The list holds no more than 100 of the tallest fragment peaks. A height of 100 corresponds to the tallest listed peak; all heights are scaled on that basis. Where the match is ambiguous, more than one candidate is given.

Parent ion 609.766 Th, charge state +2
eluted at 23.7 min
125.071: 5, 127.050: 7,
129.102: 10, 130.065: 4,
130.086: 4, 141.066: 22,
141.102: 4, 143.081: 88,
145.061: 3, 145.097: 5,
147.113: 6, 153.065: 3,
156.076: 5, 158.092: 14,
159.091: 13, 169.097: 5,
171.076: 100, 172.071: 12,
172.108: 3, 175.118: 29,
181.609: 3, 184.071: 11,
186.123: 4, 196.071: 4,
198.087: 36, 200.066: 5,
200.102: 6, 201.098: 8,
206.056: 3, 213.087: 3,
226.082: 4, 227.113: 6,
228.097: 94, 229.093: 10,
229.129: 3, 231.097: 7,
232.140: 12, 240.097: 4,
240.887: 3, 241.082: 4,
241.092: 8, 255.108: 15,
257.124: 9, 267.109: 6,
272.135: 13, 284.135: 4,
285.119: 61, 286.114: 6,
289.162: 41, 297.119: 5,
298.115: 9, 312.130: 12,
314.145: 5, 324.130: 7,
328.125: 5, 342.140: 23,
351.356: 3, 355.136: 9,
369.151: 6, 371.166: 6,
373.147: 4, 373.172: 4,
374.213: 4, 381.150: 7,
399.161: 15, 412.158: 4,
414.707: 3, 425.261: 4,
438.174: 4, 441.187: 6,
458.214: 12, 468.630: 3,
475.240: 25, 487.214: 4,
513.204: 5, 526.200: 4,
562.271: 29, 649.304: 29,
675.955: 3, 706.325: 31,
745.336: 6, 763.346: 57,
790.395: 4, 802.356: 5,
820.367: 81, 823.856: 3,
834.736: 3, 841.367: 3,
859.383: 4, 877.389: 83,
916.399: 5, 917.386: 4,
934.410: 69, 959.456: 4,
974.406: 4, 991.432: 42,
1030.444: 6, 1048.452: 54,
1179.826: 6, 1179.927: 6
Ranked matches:
1. [+26.0157]-SGGGGGGGGSSWGGR (confidence 90%)
PTMs: an acetaldehyde adduct on the N-terminus
Calculated monoisotopic mass: 1217.5174 Da
Backbone bonds with an ion: 13 of 14
Source protein: Heterogeneous nuclear ribonucleoprotein A0 (HNRNPA0, Q13151)
Location: 270-284
Taxon: Homo sapiens
Peaks accounted for:
internal GS-H2O: 127.050
a2: 143.081
internal GS: 145.061
b2-H2O: 153.065
y1-NH3: 158.092
W immonium: 159.091
b2: 171.076
internal GGG: 172.071
y1: 175.118
a3: 200.102
b3: 228.097
internal GGGG: 229.093
y2: 232.140
a4: 257.124
b4-H2O: 267.109
y3-NH3: 272.135
b4: 285.119
y3: 289.162
a5: 314.145
b5-H2O: 324.130
b5: 342.140
a6: 371.166
y8-H2O++: 373.172
b6-H2O: 381.150
b6: 399.161
b7-H2O: 438.174
y4-NH3: 458.214
y4: 475.240
y12-H2O++: 487.214
b8: 513.204
y5: 562.271
y6: 649.304
y7: 706.325
y8-H2O: 745.336
y8: 763.346
y9-H2O: 802.356
y9: 820.367
y10-H2O: 859.383
y10: 877.389
y11-H2O: 916.399
y11-NH3: 917.386
y11: 934.410
y12-NH3: 974.406
y12: 991.432
y13-H2O: 1030.444
y13: 1048.452

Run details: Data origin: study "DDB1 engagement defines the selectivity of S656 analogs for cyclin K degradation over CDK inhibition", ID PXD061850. The sample was sourced from Homo sapiens. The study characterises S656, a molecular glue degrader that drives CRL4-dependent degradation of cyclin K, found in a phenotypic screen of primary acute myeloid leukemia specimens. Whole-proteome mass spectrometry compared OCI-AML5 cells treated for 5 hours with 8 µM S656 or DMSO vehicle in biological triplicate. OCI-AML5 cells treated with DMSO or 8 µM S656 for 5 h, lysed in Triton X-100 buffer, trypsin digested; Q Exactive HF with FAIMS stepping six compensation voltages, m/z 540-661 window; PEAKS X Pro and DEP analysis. Experimental condition: strain: OCI-AML5; material: cells. Proteolysis: trypsin. Instrument = Q Exactive HF; fragmentation = HCD.